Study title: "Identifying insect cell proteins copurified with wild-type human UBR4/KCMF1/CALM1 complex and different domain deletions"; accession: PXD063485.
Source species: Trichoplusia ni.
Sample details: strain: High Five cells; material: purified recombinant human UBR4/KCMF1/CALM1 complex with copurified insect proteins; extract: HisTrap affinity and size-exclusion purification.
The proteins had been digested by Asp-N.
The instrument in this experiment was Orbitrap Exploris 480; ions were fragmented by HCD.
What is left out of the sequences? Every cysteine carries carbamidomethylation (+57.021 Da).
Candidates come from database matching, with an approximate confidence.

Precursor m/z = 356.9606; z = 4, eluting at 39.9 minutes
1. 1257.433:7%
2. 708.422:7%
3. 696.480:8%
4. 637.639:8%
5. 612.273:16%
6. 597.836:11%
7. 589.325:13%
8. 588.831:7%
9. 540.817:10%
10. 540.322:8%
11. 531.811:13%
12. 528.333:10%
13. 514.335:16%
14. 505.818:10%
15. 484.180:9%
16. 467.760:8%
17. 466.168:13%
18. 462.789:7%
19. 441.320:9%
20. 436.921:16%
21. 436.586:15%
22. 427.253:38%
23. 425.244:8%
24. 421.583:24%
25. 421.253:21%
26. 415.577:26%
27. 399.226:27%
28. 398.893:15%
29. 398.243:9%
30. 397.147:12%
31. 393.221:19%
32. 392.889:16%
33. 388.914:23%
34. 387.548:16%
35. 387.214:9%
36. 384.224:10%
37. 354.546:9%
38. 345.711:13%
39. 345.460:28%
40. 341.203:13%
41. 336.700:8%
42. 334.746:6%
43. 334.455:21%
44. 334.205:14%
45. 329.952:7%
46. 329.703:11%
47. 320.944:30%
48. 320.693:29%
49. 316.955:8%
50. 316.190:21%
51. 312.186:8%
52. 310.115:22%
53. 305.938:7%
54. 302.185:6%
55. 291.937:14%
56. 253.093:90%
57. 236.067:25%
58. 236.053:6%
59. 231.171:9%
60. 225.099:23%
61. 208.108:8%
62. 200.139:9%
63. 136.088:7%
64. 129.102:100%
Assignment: DHGSSKVKLKNLV
Assignment confidence: confident
Mods: none; Elemental formula: C62H109N19O19; Monoisotopic mass: 1423.8147 Da; Error: -1.0 ppm; Backbone bonds with an ion: 8 of 12; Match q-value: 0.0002; Source protein: Enhancer of mRNA-decapping protein 4 isoform X1 (LOC113501101, A0A7E5WB31); Species: Trichoplusia ni; Precursor neutral mass: 1423.813 Da; Residues whose order the peaks leave open: D1-H2, V7-K10
Labelled peaks:
1. 1257.433:7% (unknown)
2. 708.422:7% (unknown)
3. 696.480:8% (unknown)
4. 637.639:8% (unknown)
5. 612.273:16% (b_6)
6. 597.836:11% (b_11^2)
7. 589.325:13% (b_11-NH3^2)
8. 588.831:7% (b_11-H2O^2)
9. 540.817:10% (b_10^2)
10. 540.322:8% (unknown)
11. 531.811:13% (b_10-H2O^2)
12. 528.333:10% (unknown)
13. 514.335:16% (unknown)
14. 505.818:10% (unknown)
15. 484.180:9% (b_5)
16. 467.760:8% (b_9-H2O^2)
17. 466.168:13% (b_5-H2O)
18. 462.789:7% (unknown)
19. 441.320:9% (unknown)
20. 436.921:16% (b_12^3 13C)
21. 436.586:15% (b_12^3)
22. 427.253:38% (unknown)
23. 425.244:8% (unknown)
24. 421.583:24% (unknown)
25. 421.253:21% (unknown)
26. 415.577:26% (unknown)
27. 399.226:27% (unknown)
28. 398.893:15% (b_11^3)
29. 398.243:9% (unknown)
30. 397.147:12% (b_4)
31. 393.221:19% (unknown)
32. 392.889:16% (unknown)
33. 388.914:23% (unknown)
34. 387.548:16% (unknown)
35. 387.214:9% (unknown)
36. 384.224:10% (unknown)
37. 354.546:9% (unknown)
38. 345.711:13% (unknown)
39. 345.460:28% (unknown)
40. 341.203:13% (unknown)
41. 336.700:8% (unknown)
42. 334.746:6% (unknown)
43. 334.455:21% (unknown)
44. 334.205:14% (unknown)
45. 329.952:7% (unknown)
46. 329.703:11% (unknown)
47. 320.944:30% (unknown)
48. 320.693:29% (unknown)
49. 316.955:8% (unknown)
50. 316.190:21% (unknown)
51. 312.186:8% (unknown)
52. 310.115:22% (b_3)
53. 305.938:7% (unknown)
54. 302.185:6% (unknown)
55. 291.937:14% (unknown)
56. 253.093:90% (b_2)
57. 236.067:25% (unknown)
58. 236.053:6% (unknown)
59. 231.171:9% (y_2)
60. 225.099:23% (a_2)
61. 208.108:8% (unknown)
62. 200.139:9% (unknown)
63. 136.088:7% (unknown)
64. 129.102:100% (unknown)